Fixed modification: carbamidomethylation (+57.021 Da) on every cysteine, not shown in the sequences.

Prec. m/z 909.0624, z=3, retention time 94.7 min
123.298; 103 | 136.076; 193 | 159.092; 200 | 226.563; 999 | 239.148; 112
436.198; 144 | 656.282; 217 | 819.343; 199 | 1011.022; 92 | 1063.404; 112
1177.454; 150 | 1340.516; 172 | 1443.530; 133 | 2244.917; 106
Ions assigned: y(3) 436.198, y(5) 656.282, y(6) 819.343, y(9) 1177.454, y(10) 1340.516, immonium Y 136.076, immonium W 159.092
Best candidate: VMNGTFVTVYSWYDNEYGYTCR
Confidence: 0.60

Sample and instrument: Sample organism: Fervidobacterium gondwanense DSM 13020. Sample conditions: strain: DSM 13020; genome: CP126501. The protein sample was treated with trypsin for digestion. Spectra were acquired on Orbitrap Exploris 480.